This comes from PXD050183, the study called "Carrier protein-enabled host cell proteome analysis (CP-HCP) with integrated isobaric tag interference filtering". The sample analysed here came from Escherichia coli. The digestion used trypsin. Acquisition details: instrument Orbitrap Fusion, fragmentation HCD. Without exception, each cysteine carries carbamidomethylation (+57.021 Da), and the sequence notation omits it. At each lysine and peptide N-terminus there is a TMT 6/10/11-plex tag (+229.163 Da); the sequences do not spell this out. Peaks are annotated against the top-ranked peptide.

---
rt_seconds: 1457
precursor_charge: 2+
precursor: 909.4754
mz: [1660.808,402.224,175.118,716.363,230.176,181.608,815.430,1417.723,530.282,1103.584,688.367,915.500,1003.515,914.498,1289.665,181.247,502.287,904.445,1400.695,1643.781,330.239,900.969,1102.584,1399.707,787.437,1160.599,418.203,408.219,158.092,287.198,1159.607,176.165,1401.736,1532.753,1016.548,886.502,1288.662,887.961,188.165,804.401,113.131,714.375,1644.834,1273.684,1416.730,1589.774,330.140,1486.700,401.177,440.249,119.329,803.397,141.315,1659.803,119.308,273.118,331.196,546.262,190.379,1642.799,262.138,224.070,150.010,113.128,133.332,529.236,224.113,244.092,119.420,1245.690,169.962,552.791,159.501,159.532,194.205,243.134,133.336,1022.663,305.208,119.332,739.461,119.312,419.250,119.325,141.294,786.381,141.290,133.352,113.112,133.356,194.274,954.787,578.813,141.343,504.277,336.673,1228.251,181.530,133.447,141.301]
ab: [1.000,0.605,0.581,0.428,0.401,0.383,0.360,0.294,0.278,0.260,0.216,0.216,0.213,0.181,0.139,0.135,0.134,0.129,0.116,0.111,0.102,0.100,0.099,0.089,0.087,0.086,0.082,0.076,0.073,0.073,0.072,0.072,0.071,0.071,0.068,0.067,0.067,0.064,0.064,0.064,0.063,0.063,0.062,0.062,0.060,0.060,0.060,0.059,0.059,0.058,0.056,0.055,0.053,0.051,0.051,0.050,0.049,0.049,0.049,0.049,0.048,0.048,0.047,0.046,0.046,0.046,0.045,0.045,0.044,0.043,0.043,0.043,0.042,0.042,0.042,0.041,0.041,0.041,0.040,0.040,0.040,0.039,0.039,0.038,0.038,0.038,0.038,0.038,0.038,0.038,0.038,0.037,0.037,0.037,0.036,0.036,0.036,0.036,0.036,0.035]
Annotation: y1 +R (175.118), y4 +AGD (418.203), y5 +Q (546.262), y8 +SGL (803.397), y9 +T (904.445), y10 +V (1003.515), y12 +WV (1288.662), y13 +Q (1416.730), b2 +GD (402.224), b3 +Q (530.282), b4 +W (716.363), b5 +V (815.430), b6 +V (914.498), b8 +TS (1102.584), b9 +G (1159.607), y1-NH3 (158.092), y2-NH3 (273.118), y3-NH3 (330.140), y4-NH3 (401.177), y5-NH3 (529.236), y8-NH3 (786.381), y13-NH3 (1399.707), a3 (502.287), a4 (688.367), a5 (787.437), a6 (886.502), p-NH3++ (900.969), internal-AGD (244.092)
Proposed peptide: GDQWVVTSGLQAGDR
Estimated confidence: very strong
Modifications: only the fixed ones | Calculated mass: 1816.9271 Da | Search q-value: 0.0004 | Organism: Escherichia coli | Measured neutral mass: 1816.936 Da | Peptide ends: one end was not made by the enzyme | Order taken from the database: G1-D2, A12-D14